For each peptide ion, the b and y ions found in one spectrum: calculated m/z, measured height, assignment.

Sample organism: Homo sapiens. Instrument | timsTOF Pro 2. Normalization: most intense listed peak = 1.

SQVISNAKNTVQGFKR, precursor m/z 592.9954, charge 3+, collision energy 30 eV
	(216.0979,0.25) "b2"
	(315.1663,0.16) "b3"
	(318.1848,0.21) "y5++"
	(428.2504,0.18) "b4"
	(450.2823,0.04) "y3"
	(475.2643,0.17) "y8++"
	(507.3038,0.50) "y4"
	(515.2824,0.17) "b5"
	(522.2776,0.14) "b10++"
	(539.3118,0.12) "y9++"
	(574.8304,0.23) "y10++"
	(631.8518,0.13) "y11++"
	(635.3624,0.53) "y5"
	(675.3679,1.00) "y12++"
	(700.3624,0.11) "b7"
	(731.9099,0.94) "y13++"
	(734.4308,0.29) "y6"
	(781.4441,0.76) "y14++"
	(828.4574,0.23) "b8"
	(835.4785,0.16) "y7"
	(949.5214,0.11) "y8"
	(1043.5480,0.05) "b10"
	(1077.6163,0.13) "y9"
	(1148.6534,0.16) "y10"
	(1262.6964,0.06) "y11"

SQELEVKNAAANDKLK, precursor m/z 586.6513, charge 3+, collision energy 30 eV
	(216.0979,0.52) "b2"
	(345.1405,0.29) "b3"
	(407.7189,0.69) "b7++"
	(458.2245,0.43) "b4"
	(500.2589,0.48) "b9++"
	(587.2672,0.72) "b5"
	(650.8646,0.50) "y12++"
	(686.3356,0.40) "b6"
	(688.3988,0.44) "y6"
	(707.4066,0.27) "y13++"
	(759.4359,0.82) "y7"
	(771.9279,1.00) "y14++"
	(830.4730,0.73) "y8"
	(835.9572,0.42) "y15++"
	(944.5160,0.26) "y9"
	(999.5106,0.16) "b9"
	(1072.6110,0.08) "y10"
	(1171.6793,0.31) "y11"

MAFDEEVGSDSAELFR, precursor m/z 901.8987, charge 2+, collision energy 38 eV
	(350.1533,0.18) "b3"
	(435.2714,0.38) "y3"
	(465.1802,0.32) "b4"
	(564.3140,0.60) "y4"
	(594.2228,0.63) "b5"
	(635.3511,0.66) "y5"
	(722.3832,0.08) "y6"
	(723.2654,0.89) "b6"
	(822.3339,0.66) "b7"
	(837.4101,0.38) "y7"
	(879.3553,0.57) "b8"
	(924.4421,0.48) "y8"
	(966.3873,0.33) "b9"
	(981.4636,1.00) "y9"
	(1080.5320,0.32) "y10"
	(1168.4463,0.38) "b11"
	(1209.5746,0.58) "y11"
	(1338.6172,0.47) "y12"
	(1453.6442,0.11) "y13"

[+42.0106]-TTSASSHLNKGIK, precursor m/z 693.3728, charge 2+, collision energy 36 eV
	(317.2183,0.60) "y3"
	(445.3133,1.00) "y4"
	(559.3562,0.66) "y5"
	(672.4403,0.43) "y6"
	(714.3053,0.80) "b7"
	(809.4992,0.65) "y7"
	(827.3893,0.12) "b8"
	(896.5312,0.54) "y8"
	(941.4323,0.25) "b9"
	(983.5632,0.65) "y9"
	(1054.6003,0.46) "y10"
	(1126.5487,0.11) "b11"
	(1141.6324,0.27) "y11"
	(1239.6328,0.46) "b12"
	(1242.6801,0.24) "y12"

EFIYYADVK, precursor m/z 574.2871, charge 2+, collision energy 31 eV
	(246.1812,0.24) "y2"
	(277.1183,0.18) "b2"
	(361.2082,0.12) "y3"
	(390.2024,0.14) "b3"
	(432.2453,0.37) "y4"
	(553.2657,0.08) "b4"
	(595.3086,0.77) "y5"
	(716.3290,0.08) "b5"
	(758.3719,1.00) "y6"
	(871.4560,0.72) "y7"
	(1018.5244,0.07) "y8"

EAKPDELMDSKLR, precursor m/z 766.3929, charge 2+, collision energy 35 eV
	(329.1819,0.52) "b3"
	(503.3300,0.73) "y4"
	(618.3569,0.65) "y5"
	(670.3043,0.12) "b6"
	(749.3975,0.58) "y6"
	(862.4815,0.52) "y7"
	(991.5241,0.47) "y8"
	(1029.4557,1.00) "b9"
	(1106.5510,0.49) "y9"
	(1203.6038,0.87) "y10"